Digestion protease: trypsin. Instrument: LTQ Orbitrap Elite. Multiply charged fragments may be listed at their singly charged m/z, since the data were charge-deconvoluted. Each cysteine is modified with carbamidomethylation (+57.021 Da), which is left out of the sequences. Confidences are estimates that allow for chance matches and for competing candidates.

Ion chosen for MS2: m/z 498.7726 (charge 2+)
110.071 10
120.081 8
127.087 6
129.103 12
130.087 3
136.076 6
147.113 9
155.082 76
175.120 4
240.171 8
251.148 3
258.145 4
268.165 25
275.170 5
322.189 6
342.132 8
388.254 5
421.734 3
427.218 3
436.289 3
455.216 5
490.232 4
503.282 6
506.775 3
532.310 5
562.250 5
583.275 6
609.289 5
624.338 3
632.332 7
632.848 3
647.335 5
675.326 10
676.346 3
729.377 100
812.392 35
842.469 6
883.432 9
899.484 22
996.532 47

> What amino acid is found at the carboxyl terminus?
Lysine, written K.

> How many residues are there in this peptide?
9 residues long.

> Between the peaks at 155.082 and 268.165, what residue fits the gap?
Difference 113.083, in line with leucine or isoleucine (L/I) (residue mass 113.084).

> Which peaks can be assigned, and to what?
147.113 y1, 275.170 y2, 388.254 y3, 503.282 y4, 729.377 y6, 842.469 y7, 421.734 y7++, 899.484 y8, 155.082 b2, 268.165 b3, 609.289 b6, 129.103 y1-H2O, 130.087 y1-NH3, 258.145 y2-NH3, 127.087 a2, 240.171 a3, 996.532 parent, 342.132 internal PED, 455.216 internal LPED, 583.275 internal PEDLQ

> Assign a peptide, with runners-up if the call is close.
PGLPEDLQK [99%]